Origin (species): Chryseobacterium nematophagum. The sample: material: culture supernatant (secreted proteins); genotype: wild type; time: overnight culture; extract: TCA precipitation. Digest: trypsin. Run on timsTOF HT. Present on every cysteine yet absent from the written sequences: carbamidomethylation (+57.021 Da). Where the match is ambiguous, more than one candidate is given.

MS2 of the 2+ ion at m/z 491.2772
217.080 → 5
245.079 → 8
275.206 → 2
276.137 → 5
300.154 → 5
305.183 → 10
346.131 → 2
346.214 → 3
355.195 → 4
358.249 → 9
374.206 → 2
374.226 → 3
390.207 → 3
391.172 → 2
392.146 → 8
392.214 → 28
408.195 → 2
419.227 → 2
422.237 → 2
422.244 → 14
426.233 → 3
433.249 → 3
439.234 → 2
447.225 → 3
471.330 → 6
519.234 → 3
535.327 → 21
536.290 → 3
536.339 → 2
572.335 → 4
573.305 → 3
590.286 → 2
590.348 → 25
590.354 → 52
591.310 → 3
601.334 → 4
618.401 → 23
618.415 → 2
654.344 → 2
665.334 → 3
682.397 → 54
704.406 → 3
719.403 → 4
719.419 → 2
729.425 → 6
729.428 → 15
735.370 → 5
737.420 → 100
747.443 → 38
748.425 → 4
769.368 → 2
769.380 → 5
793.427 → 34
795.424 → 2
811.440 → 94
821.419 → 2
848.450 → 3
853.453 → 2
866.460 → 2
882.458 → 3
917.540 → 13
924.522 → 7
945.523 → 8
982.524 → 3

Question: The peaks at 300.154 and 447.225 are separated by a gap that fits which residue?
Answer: The difference is 147.071, which corresponds to phenylalanine (F), residue mass 147.068.

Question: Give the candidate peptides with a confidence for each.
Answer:
* GIEFLM(ox)KK - near certain, 99%

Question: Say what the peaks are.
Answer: y(2) at 275.206, b(3) at 300.154, int. FLM(ox) at 408.195, a(4) at 419.227, y(3) at 422.244, b(4) at 447.225, y(4)-CH4SO at 471.330, y(4) at 535.327, int. FLM(ox)K at 536.290, y(5)-CH4SO at 618.401, y(5) at 682.397, y(6)-CH4SO at 747.443, y(6)-H2O at 793.427, y(6) at 811.440, y(7) at 924.522

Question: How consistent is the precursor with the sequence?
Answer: Since the calculated m/z is 491.2755, the error works out to +3.4 ppm.